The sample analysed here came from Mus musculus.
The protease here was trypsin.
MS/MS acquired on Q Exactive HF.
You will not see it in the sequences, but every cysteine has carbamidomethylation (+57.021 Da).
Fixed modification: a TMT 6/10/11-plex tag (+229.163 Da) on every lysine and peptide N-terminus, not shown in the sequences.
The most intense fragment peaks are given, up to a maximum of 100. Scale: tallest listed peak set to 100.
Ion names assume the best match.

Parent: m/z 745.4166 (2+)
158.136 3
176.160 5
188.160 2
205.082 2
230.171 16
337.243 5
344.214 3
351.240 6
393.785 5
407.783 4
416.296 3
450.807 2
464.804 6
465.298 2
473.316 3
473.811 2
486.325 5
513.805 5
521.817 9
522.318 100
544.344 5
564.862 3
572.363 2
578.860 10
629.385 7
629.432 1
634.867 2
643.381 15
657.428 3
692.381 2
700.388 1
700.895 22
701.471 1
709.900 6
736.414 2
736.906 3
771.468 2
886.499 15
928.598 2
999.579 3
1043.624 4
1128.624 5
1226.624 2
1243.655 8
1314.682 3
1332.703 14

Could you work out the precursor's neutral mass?
That works out to 1488.819 Da: (m/z − 1.00728) × 2.

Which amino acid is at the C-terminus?
That is alanine (A).

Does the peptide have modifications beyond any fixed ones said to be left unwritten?
No, there is none to report.

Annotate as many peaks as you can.
205.082 is y(2), 344.214 is b(1), 701.471 is b(2), 928.598 is b(4), 464.804 is b(4)(2+), 1043.624 is b(5), 522.318 is b(5)(2+), 578.860 is b(6)(2+), 643.381 is b(7)(2+), 700.895 is b(8)(2+), 513.805 is b(5)-NH3(2+), 634.867 is b(7)-NH3(2+), 692.381 is b(8)-NH3(2+), 736.414 is prec-H2O(2+), 736.906 is prec-NH3(2+), 230.171 is whole tag

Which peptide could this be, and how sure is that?
NKLNDLEDA
Match confidence: 99%
Other contenders: none in contention